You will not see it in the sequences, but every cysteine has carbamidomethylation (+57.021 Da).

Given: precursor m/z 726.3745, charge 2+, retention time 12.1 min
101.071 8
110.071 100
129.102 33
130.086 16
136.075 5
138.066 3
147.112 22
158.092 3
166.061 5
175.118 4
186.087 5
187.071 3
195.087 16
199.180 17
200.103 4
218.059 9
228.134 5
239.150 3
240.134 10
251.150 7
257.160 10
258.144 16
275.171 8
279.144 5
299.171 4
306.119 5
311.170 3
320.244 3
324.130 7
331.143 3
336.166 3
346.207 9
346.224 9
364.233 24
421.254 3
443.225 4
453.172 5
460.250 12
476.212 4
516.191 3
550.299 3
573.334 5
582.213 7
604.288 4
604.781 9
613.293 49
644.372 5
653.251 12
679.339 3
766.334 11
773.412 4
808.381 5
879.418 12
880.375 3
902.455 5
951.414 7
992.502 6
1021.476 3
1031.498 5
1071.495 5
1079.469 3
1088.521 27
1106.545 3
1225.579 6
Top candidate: LIHGEEEALNAQK [0.90]
Modified residues: none
Calculated monoisotopic mass: 1450.7416 Da
Precursor mass error: -4.9 ppm
Explained intensity: 82%
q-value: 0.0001
Protein: Tyrosine--tRNA ligase (tyrS, A3DDC9)
Protein positions: 301-313
Order not shown by the fragments: none
Fragment matches: [(147.112, "y1+"), (275.171, "y2+"), (346.207, "y3+"), (460.250, "y4+"), (573.334, "y5+"), (644.372, "y6+"), (773.412, "y7+"), (902.455, "y8+"), (1031.498, "y9+"), (1088.521, "y10+"), (1225.579, "y11+"), (613.293, "y11++"), (364.233, "b3+"), (421.254, "b4+"), (550.299, "b5+"), (679.339, "b6+"), (808.381, "b7+"), (879.418, "b8+"), (992.502, "b9+"), (1106.545, "b10+"), (129.102, "y1-H2O+"), (130.086, "y1-NH3+"), (257.160, "y2-H2O+"), (258.144, "y2-NH3+"), (443.225, "y4-NH3+"), (1071.495, "y10-NH3+"), (604.288, "y11-H2O++"), (604.781, "y11-NH3++"), (346.224, "b3-H2O+"), (199.180, "a2+"), (158.092, "internal-NA-CO"), (186.087, "internal-NA"), (187.071, "internal-GE"), (195.087, "internal-HG"), (200.103, "internal-AQ"), (228.134, "internal-LN"), (251.150, "internal-IH"), (299.171, "internal-ALN"), (306.119, "internal-HGE-H2O"), (324.130, "internal-HGE"), (453.172, "internal-HGEE"), (101.071, "Q immonium"), (110.071, "H immonium")]

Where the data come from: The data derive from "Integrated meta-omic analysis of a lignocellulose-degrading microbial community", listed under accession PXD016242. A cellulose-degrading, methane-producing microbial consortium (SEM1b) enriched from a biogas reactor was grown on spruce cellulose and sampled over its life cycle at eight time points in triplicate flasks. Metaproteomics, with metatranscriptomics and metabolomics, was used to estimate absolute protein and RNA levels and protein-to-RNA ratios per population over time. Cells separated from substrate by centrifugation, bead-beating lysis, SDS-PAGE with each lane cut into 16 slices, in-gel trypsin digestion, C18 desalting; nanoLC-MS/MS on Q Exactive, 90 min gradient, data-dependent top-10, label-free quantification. Sample details: organism: SEM1b microbial consortium (Ruminiclostridium thermocellum, Coprothermobacter proteolyticus, Methanothermobacter thermautotrophicus and others); material: cells from culture; medium: spruce cellulose medium; time: 18 h. The protease here was trypsin. Which instrument and fragmentation? Q Exactive and HCD.